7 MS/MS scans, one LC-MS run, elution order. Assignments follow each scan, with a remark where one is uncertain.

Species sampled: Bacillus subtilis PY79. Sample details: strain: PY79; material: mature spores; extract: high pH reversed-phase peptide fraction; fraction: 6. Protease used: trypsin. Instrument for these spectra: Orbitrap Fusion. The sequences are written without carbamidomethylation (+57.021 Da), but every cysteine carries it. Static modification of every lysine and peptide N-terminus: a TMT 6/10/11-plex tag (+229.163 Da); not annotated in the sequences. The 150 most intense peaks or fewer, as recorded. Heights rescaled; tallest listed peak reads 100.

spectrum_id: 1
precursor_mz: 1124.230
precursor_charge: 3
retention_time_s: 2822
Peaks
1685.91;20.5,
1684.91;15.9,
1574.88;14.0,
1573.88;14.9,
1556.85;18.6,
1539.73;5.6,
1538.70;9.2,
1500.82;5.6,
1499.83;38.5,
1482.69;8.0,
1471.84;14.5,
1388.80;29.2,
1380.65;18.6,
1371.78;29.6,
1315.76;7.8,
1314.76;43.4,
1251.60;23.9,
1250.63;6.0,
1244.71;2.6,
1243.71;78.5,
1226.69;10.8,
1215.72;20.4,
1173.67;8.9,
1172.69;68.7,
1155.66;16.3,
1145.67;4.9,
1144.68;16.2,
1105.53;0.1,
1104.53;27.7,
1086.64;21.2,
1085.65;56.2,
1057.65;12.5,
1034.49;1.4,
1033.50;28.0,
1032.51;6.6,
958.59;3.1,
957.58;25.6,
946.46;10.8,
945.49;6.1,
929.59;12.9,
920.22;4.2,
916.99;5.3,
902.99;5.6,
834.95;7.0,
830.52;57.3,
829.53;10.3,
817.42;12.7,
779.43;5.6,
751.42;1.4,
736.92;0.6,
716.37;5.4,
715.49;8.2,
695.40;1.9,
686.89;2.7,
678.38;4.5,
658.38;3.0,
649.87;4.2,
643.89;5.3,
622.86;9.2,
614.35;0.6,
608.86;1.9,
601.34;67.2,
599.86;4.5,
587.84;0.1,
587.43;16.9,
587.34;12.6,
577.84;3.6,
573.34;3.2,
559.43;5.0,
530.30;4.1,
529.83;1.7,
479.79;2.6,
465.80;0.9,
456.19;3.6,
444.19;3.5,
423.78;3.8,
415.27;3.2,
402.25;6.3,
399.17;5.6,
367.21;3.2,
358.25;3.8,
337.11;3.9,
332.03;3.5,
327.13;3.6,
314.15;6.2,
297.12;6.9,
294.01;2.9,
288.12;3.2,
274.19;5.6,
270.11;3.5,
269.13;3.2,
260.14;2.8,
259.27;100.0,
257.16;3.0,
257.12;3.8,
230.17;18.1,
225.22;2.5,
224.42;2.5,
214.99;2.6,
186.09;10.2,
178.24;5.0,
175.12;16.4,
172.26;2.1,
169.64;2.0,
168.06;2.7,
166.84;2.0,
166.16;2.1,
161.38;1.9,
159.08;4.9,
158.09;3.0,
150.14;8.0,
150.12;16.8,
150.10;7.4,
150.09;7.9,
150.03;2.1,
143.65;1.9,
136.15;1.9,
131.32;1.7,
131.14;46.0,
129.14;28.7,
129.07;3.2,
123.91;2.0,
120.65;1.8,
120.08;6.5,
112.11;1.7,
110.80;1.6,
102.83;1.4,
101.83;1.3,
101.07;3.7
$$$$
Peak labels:
mz,ion
101.07,imm. Q
120.08,imm. F
129.14,reporter ion
131.14,reporter ion
158.09,y1-17
175.12,y1
230.17,cleaved tag
257.12,internal-AGQ
257.16,y2-17
270.11,internal-Q[+0.9840]SA-18
274.19,y2
288.12,internal-Q[+0.9840]SA
314.15,internal-QGQ
358.25,b2(2+)
402.25,y3
415.27,b3(2+)
530.30,y4
559.43,a1
587.34,b6(2+)
587.43,b1
587.84,b6(2+) 13C
601.34,y5
614.35,b7-17(2+)
622.86,b7(2+)
649.87,b8-17(2+)
658.38,b8(2+)
678.38,b9-17(2+)
686.89,b9(2+)
715.49,b2
716.37,y6
779.43,b11(2+)
817.42,y7
829.53,b3
834.95,b12-17(2+)
916.99,b13(2+)
929.59,a4
945.49,b14(2+)
946.46,y8
957.58,b4
958.59,b4 13C
1033.50,y9
1034.49,y9 13C
1086.64,b5
1104.53,y10
1105.53,y10 13C
1145.67,a6
1155.66,b6-18
1173.67,b6
1226.69,b7-18
1251.60,y11
1380.65,y12
1538.70,y14
1685.91,b12
Candidate peptides: {"KQNQQ[+0.9840]SAAGQGQFGTEFASETN[+0.9840]AQQVR": "35%", "KQNQQSAAGQGQ[+0.9840]FGTEFASETN[+0.9840]AQQVR": "25%", "KQNQQSAAGQGQFGTEFASETN[+0.9840]AQQVR selected as M+1": "15%", "KQNQ[+0.9840]QSAAGQGQFGTEFASETN[+0.9840]AQQVR": "5%"}
Protein match: Small, acid-soluble spore protein gamma-type (sspE, P07784); Protein's organism: Bacillus subtilis

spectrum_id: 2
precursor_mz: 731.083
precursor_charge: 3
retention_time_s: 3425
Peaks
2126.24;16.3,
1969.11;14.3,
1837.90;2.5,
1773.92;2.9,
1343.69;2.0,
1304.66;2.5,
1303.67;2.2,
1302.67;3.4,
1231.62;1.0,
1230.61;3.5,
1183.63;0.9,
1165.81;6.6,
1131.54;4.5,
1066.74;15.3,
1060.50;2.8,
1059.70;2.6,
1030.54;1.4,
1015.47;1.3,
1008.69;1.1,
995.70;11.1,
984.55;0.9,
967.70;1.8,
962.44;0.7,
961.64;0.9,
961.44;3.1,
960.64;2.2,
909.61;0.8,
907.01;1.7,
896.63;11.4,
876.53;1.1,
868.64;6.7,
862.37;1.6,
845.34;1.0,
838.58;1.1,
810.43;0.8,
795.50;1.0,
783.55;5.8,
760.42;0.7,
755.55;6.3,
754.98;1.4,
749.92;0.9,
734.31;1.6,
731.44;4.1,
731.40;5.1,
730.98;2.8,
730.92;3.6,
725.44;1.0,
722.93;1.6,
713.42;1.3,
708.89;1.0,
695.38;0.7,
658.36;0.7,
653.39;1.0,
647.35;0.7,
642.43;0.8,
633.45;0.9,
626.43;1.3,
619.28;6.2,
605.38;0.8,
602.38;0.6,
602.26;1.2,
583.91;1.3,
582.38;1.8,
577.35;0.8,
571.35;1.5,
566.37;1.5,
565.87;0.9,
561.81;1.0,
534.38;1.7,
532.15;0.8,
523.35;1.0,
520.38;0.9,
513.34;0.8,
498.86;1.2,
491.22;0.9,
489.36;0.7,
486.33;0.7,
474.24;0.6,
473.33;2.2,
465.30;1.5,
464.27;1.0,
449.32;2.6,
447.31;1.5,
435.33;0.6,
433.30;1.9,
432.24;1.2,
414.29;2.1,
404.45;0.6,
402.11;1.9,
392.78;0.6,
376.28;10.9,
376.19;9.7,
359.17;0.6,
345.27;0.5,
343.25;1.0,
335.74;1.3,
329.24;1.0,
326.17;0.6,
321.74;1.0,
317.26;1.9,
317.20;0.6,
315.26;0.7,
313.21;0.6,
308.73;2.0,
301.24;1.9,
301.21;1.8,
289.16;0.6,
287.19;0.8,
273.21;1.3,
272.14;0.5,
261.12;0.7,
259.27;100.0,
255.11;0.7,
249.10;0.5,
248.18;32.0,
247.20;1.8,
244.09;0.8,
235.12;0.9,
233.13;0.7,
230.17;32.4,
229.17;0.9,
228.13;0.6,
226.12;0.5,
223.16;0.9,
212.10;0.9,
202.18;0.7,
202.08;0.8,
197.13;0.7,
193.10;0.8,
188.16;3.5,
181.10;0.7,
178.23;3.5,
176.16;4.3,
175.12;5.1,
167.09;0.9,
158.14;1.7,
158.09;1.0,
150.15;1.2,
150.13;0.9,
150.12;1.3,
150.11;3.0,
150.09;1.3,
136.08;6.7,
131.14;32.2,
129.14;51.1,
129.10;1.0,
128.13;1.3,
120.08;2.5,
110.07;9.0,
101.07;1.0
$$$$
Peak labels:
mz,ion
101.07,imm. Q
128.13,reporter ion
129.14,reporter ion
131.14,reporter ion
158.09,y1-17
175.12,y1
230.17,cleaved tag
272.14,y2-17
289.16,y2
359.17,y3-17
376.19,y3
491.22,y4
565.87,b6(2+)
566.37,b6(2+) 13C
602.26,y5-17
619.28,y5
734.31,y6
783.55,b3-64
845.34,y7-17
862.37,y7
896.63,b4-64
960.64,b4
961.44,y8
961.64,b4 13C
962.44,y8 13C
995.70,b5-64
1059.70,b5
1060.50,y9
1066.74,b6-64
1131.54,y10
1165.81,b7-64
1230.61,y11
1231.62,y11 13C
1343.69,y12
Candidate peptides: {"M[+15.9949]KLIVAVVQDQDSNR selected as M+1": "90%"}
Matched intensity: 39%; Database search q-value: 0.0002; Protein match: Cyclic di-AMP receptor A (darA, P37538); Protein's organism: Bacillus subtilis

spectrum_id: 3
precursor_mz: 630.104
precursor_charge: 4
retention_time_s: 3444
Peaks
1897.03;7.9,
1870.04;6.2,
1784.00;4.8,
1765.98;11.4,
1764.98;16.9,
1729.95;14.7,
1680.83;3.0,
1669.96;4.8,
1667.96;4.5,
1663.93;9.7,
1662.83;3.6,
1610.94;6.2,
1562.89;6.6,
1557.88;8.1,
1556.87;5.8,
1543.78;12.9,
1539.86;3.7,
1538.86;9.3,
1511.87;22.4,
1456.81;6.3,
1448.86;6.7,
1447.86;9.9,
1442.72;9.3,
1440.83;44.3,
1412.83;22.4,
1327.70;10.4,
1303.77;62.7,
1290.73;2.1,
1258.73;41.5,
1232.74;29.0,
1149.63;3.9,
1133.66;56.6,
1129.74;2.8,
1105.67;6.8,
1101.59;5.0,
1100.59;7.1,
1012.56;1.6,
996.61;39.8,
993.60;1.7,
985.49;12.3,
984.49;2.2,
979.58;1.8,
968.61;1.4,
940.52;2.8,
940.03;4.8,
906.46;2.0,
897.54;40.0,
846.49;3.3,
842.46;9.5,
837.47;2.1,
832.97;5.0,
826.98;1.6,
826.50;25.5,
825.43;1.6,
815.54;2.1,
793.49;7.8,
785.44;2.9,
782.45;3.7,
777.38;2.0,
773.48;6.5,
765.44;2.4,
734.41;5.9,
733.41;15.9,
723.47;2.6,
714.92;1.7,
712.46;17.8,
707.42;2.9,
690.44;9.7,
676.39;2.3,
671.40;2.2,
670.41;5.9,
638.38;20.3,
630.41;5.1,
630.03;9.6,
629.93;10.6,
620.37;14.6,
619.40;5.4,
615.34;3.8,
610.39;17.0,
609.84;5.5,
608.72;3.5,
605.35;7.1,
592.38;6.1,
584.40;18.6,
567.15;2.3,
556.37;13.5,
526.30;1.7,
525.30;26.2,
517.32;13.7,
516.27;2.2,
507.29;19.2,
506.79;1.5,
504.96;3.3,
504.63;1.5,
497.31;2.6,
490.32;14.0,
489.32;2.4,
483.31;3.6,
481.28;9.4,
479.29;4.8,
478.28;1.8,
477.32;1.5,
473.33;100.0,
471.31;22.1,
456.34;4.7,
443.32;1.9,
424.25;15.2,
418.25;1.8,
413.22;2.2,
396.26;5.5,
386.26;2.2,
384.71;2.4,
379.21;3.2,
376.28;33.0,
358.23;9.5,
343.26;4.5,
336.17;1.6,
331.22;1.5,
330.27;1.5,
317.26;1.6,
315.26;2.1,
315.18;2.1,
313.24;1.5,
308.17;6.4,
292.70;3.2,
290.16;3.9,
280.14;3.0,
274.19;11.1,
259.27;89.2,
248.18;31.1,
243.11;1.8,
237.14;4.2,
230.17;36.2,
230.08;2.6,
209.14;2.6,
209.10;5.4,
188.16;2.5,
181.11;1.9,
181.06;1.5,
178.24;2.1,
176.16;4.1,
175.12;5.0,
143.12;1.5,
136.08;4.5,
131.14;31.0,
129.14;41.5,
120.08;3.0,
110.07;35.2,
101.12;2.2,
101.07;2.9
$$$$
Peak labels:
mz,ion
101.07,imm. Q
110.07,imm. H
129.14,reporter ion
131.14,reporter ion
181.11,internal-AH-28
209.10,internal-AH
209.14,internal-VH-28
230.17,cleaved tag
237.14,internal-VH
243.11,internal-QN
280.14,internal-AHA
308.17,internal-AVH
358.23,b1
376.28,y1
379.21,internal-VAHA
443.32,a2
471.31,b2
473.33,y2
504.63,b12(3+)
504.96,b12(3+) 13C
556.37,y3-64
584.40,b3
620.37,y3
670.41,y4-64
712.46,b4
826.50,b5
897.54,b6
968.61,a7
979.58,b7-17
996.61,b7
1105.67,a8
1133.66,b8
1232.74,b9
1303.77,b10
1412.83,a11
1440.83,b11
1511.87,b12
1610.94,b13
1667.96,b14
1764.98,b15-17
1765.98,b15-17 13C
Candidate peptides: {"QILQNAVHVAHAVGNNM[+15.9949]PK selected as M+2": "65%", "QILQNAVHVAHAVGNN[+0.9840]M[+15.9949]PK selected as M+1": "20%", "QILQNAVHVAHAVGN[+0.9840]NM[+15.9949]PK selected as M+1": "10%"}
The extra dalton could be deamidation or an isotope peak.
Protein match: Probable phosphate butyryltransferase (yqiS, P54530); Protein's organism: Bacillus subtilis

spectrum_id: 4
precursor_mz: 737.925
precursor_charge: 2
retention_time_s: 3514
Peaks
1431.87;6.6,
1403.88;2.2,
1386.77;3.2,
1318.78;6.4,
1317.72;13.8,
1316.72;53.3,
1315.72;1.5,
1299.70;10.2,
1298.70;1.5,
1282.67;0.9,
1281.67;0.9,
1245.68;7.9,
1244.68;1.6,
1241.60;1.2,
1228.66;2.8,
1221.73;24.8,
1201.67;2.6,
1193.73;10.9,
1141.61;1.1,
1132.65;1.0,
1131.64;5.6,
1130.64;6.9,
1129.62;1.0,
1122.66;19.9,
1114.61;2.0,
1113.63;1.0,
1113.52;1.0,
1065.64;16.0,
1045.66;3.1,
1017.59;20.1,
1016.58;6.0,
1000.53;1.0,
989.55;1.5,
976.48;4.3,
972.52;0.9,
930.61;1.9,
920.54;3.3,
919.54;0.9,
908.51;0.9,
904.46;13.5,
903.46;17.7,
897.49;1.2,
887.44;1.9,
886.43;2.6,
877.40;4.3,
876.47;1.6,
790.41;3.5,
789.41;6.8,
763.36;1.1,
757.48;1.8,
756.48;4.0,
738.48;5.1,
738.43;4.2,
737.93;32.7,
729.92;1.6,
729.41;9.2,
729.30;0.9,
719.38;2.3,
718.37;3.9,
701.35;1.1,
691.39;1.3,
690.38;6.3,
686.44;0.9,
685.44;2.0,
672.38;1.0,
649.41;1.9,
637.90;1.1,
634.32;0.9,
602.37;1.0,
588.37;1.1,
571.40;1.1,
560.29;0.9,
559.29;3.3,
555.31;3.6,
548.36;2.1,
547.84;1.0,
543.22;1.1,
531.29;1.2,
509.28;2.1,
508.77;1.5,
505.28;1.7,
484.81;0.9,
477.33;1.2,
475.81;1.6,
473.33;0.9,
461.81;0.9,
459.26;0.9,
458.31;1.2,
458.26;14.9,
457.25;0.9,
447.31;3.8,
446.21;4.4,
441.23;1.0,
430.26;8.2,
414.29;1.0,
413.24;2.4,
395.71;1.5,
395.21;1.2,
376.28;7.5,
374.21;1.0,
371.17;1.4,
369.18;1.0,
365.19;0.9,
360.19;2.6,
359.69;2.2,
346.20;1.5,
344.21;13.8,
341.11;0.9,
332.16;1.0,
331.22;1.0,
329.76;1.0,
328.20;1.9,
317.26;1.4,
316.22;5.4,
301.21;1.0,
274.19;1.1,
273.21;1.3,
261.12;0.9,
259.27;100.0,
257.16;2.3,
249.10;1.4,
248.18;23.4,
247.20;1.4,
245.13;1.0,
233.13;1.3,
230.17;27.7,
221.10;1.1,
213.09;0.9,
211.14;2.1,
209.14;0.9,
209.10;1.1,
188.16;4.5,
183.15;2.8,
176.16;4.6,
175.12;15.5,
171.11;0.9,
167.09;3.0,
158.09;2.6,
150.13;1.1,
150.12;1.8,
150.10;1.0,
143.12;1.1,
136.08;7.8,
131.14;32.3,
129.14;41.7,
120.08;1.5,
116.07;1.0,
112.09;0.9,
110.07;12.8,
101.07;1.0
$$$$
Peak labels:
mz,ion
112.09,imm. R-17
129.14,reporter ion
131.14,reporter ion
136.08,imm. Y
158.09,y1-17
175.12,y1
230.17,cleaved tag
257.16,y2-17
274.19,y2
316.22,a1
328.20,y3-17
332.16,internal-PYA
344.21,b1
430.26,a2
441.23,b2-17
446.21,internal-NPYA
458.26,b2
458.31,y4
459.26,b2 13C
555.31,b3
559.29,internal-PYANI
560.29,internal-PYANI 13C
571.40,y5
672.38,internal-PYANII
685.44,y6
686.44,y6 13C
690.38,a4
691.39,a4 13C
701.35,b4-17
718.37,b4
719.38,b4 13C
756.48,y7
757.48,y7 13C
789.41,b5
790.41,b5 13C
886.43,b6-17
887.44,b6-17 13C
903.46,b6
904.46,b6 13C
919.54,y8
920.54,y8 13C
1129.62,b8
1130.64,y10
1131.64,y10 13C
Candidate peptides: {"NNPYANIIAVR selected as M+1": "99%"}
Matched intensity: 35%; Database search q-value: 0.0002; Protein match: Methionine-binding lipoprotein MetQ (metQ, O32167); Protein's organism: Bacillus subtilis

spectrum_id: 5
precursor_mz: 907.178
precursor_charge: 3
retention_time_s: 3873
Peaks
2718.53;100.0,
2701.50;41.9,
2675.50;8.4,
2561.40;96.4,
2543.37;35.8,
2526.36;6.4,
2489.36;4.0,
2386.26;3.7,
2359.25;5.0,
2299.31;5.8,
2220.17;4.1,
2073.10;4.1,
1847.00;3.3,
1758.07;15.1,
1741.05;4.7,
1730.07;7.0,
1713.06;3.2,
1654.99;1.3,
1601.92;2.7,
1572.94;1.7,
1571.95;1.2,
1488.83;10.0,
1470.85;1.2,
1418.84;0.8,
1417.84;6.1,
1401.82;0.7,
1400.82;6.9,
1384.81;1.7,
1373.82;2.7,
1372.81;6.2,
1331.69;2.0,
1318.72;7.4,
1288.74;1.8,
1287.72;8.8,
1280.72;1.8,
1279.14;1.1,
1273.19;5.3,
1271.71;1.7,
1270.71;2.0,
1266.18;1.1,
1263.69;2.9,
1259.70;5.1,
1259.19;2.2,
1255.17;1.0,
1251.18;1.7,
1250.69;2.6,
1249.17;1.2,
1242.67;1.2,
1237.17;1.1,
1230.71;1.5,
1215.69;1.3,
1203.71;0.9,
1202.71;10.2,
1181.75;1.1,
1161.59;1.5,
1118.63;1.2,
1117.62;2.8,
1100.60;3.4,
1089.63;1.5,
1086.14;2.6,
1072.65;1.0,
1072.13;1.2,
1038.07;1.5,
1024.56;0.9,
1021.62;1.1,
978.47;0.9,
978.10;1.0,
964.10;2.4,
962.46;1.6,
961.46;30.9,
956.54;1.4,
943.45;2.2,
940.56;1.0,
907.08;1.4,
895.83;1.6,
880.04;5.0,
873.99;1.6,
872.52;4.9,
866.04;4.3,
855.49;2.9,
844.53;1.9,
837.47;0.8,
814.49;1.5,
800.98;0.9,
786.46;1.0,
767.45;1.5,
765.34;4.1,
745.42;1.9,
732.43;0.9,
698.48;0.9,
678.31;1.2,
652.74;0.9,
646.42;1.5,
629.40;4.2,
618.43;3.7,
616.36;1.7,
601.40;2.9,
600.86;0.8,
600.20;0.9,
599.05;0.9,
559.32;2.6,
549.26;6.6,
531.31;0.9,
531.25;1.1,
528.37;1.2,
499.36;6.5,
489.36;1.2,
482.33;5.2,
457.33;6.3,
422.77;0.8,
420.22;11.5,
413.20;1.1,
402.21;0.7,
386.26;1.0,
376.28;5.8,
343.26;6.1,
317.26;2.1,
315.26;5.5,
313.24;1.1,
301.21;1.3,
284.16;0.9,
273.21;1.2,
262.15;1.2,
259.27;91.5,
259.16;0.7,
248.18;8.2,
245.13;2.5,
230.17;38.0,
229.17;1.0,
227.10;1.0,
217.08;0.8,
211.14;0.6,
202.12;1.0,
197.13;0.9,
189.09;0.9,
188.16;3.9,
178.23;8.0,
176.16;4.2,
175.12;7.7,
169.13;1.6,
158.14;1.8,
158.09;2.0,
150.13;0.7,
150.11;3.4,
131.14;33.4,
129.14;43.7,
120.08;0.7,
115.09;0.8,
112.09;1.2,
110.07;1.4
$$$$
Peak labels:
mz,ion
112.09,imm. R-17
120.08,imm. F
129.14,reporter ion
131.14,reporter ion
158.09,y1-17
175.12,y1
230.17,cleaved tag
245.13,y2-17
262.15,y2
284.16,internal-PVS
315.26,a1
343.26,b1
402.21,y4-18
413.20,internal-PVSE
420.22,y4
482.33,b2-17
499.36,b2
528.37,internal-GIK
531.25,y5-18
549.26,y5
559.32,b8(2+)
618.43,a3
629.40,b3-17
646.42,b3
678.31,y6
765.34,y7
844.53,a5
855.49,b5-17
872.52,b5
943.45,y9-18
956.54,b6-17
961.46,y9
962.46,y9 13C
1089.63,a8
1100.60,b8-17
1117.62,b8
1118.63,b8 13C
1202.71,a9
1203.71,a9 13C
1230.71,b9
1270.71,b10-17
1271.71,b10-17 13C
1318.72,y10
1372.81,a11
1373.82,a11 13C
1400.82,b11
1401.82,b11 13C
1488.83,y12
1601.92,y13
1730.07,a12
1741.05,b12-17
1758.07,b12
1847.00,y16
2073.10,y18
2220.17,y19
2299.31,b17
2359.25,y20-17
2718.53,precursor
Candidate peptides: {"IRFPETSGIGIKPVSEEGTSR selected as M+1": "99%"}
Matched intensity: 50%; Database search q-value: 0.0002; Protein match: Isocitrate dehydrogenase [NADP] (icd, P39126); Protein's organism: Bacillus subtilis

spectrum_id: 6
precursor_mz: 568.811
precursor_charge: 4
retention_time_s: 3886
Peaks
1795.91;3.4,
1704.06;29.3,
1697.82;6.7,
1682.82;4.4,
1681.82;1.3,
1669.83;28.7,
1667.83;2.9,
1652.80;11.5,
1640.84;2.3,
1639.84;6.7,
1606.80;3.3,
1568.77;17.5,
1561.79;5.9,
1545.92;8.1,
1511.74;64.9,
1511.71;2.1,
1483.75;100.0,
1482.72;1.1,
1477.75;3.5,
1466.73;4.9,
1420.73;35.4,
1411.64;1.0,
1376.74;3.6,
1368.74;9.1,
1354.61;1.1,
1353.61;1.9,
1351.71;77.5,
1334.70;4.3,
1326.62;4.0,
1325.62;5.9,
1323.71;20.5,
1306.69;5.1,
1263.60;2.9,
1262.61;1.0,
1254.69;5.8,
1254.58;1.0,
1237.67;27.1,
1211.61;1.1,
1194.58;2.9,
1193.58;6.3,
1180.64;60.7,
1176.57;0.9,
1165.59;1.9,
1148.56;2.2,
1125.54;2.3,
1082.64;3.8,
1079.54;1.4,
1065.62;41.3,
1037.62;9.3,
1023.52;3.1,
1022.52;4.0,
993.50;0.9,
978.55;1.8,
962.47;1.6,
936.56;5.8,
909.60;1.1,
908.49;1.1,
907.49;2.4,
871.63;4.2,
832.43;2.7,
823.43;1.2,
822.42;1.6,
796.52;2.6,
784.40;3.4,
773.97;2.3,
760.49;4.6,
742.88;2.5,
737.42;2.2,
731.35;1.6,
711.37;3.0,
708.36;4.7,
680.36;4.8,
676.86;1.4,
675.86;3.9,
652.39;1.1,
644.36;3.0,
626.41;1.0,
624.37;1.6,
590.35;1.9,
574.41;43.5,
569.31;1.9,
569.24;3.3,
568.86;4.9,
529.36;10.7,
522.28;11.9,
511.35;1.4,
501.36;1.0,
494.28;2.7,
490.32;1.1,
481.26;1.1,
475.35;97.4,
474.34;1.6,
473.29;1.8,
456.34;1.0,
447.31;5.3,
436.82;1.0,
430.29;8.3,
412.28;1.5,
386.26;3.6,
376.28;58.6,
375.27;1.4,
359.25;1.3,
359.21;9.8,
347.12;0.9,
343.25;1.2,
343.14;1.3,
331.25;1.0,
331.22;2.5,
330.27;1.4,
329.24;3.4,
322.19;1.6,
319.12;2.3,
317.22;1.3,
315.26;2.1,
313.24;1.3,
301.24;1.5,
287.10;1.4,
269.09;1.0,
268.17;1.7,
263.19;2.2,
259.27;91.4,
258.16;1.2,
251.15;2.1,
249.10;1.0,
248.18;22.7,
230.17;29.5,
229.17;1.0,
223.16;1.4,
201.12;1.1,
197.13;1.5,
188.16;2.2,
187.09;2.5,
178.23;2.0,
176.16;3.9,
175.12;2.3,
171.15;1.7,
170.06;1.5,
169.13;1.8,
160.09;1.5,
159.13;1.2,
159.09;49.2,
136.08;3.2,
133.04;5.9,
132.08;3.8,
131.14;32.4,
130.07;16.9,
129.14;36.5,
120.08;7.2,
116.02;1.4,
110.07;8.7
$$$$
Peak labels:
mz,ion
129.14,reporter ion
131.14,reporter ion
133.04,imm. C(cam)
136.08,imm. Y
159.09,imm. W
160.09,imm. W 13C
230.17,cleaved tag
287.10,internal-DGN
319.12,internal-CW-28
331.22,a1
347.12,internal-CW
359.21,b1
359.25,y1-17
376.28,y1
473.29,internal-KD
475.35,y2
494.28,a2
522.28,b2
574.41,y3
644.36,internal-KDGN
680.36,a3
708.36,b3
760.49,y4
1037.62,a4
1065.62,b4
1180.64,b5
1237.67,b6
1323.71,a7
1351.71,b7
1483.75,a8
1511.74,b8
1669.83,a9
1697.82,b9
Candidate peptides: {"EYWKDGNCWVVK selected as M+1": "99%"}
Matched intensity: 62%; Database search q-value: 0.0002; Protein match: Spore coat protein G (cotG, P39801); Protein's organism: Bacillus subtilis

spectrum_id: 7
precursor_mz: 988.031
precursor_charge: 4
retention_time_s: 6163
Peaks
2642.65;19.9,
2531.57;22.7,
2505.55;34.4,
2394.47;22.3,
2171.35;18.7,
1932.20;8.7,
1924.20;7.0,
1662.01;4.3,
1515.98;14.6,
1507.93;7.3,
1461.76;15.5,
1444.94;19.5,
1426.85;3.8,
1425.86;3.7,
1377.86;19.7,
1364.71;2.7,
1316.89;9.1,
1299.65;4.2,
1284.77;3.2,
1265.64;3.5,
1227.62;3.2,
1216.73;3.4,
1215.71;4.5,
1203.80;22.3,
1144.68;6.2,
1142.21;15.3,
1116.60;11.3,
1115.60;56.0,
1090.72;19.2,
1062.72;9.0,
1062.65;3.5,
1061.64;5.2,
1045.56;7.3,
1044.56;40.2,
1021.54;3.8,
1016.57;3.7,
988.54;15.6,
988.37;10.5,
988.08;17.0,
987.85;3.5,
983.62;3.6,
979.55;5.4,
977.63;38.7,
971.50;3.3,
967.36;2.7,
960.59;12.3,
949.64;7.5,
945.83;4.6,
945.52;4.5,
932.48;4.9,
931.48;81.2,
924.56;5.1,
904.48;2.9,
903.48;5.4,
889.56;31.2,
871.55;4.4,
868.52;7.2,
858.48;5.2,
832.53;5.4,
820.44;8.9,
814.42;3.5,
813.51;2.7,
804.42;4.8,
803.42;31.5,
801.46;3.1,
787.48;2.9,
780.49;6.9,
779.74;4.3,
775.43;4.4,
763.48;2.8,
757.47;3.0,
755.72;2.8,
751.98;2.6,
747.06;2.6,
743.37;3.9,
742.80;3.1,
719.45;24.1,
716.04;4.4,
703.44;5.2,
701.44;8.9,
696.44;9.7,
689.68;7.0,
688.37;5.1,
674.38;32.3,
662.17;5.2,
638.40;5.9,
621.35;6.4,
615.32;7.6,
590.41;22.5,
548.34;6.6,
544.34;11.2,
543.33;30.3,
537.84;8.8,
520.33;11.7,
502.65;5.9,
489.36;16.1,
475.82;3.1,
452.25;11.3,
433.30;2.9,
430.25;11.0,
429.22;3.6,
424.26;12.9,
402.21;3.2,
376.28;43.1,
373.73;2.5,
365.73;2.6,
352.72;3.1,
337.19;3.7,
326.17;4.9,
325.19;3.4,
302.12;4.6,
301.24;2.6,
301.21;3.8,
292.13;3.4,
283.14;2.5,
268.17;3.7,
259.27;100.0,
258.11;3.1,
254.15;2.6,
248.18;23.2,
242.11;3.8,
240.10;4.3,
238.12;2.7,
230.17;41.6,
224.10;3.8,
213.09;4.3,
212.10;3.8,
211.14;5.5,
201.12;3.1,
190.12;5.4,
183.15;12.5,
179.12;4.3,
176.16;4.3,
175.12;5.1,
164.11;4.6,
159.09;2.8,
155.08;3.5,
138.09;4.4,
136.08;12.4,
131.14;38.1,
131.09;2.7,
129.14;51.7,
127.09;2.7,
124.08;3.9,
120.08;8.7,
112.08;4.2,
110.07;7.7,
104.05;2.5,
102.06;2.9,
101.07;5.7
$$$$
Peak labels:
mz,ion
101.07,imm. Q
102.06,imm. E
104.05,imm. M
129.14,reporter ion
131.14,reporter ion
136.08,imm. Y
224.10,internal-PSG-18
230.17,cleaved tag
242.11,internal-PSG
268.17,internal-GPI
301.21,b1
325.19,internal-NPL
376.28,y1
429.22,internal-PLAM[+15.9949]
430.25,b2
452.25,internal-PSGPI
489.36,y2
543.33,b3
544.34,b3 13C
590.41,y3
615.32,internal-PSGPIY
674.38,b4
701.44,y4-18
719.45,y4
775.43,a5
803.42,b5
804.42,b5 13C
832.53,y5
871.55,y6-18
889.56,y6
903.48,a6
931.48,b6
932.48,b6 13C
960.59,y7
1016.57,a7
1044.56,b7
1045.56,b7 13C
1061.64,y8
1062.65,y8 13C
1115.60,b8
1116.60,b8 13C
1144.68,y9-64
1215.71,y10-64
Candidate peptides: {"AEIMEQIAPSGPIYQAGTLSGNPLAM[+15.9949]TAGLETLK selected as M+2": "85%"}
Matched intensity: 45%; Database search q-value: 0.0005; Protein match: Glutamate-1-semialdehyde 2,1-aminomutase (hemL, P30949); Protein's organism: Bacillus subtilis